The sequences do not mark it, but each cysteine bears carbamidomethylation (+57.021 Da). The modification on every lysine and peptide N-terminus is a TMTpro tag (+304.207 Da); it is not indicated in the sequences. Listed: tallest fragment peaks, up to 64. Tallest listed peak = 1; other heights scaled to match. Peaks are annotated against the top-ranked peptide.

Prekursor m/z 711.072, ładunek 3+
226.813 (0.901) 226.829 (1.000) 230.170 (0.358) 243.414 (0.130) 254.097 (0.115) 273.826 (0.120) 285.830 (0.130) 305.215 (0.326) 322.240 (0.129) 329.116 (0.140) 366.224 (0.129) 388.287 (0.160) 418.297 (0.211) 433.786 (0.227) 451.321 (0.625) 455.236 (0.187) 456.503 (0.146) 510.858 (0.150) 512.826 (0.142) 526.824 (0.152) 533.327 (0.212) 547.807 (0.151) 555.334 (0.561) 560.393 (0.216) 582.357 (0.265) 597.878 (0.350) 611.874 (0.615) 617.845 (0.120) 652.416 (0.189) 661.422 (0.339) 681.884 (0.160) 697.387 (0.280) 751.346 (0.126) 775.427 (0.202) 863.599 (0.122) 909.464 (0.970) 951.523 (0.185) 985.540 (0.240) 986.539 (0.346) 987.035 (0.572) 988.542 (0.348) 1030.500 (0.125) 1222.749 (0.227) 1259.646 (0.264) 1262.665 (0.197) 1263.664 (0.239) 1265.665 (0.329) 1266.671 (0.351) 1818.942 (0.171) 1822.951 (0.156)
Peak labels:
y1 451.321
y2 582.357
y3 697.387
y5 909.464
y5++ 455.236
y8 1265.665
b2++ 433.786
b3++ 526.824
b4++ 555.334
b5 1222.749
b5++ 611.874
b8++ 775.427
intact tag 305.215
y8 isotope 1266.671
Candidate: KEWGLPDDMK - 99%
Mods: only the fixed ones; Molecular formula: C78[13C]21H158N16[15N]6O26S; Monoisotopic mass: 2130.1965 Da; Bonds covered: 7 of 9; Taxon: Bdellovibrio bacteriovorus; Precursor neutral mass: 2130.194 Da; Order not fixed by the main ion series: K1-E2, P6-D7

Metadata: The sample under study is from Bdellovibrio bacteriovorus HD100. The sample: strain: HD100 and K-12 MG1655; material: cell pellet; genotype: wild type; medium: Ca/HEPES buffer. Digestion: trypsin. Data acquired on Orbitrap Fusion Lumos.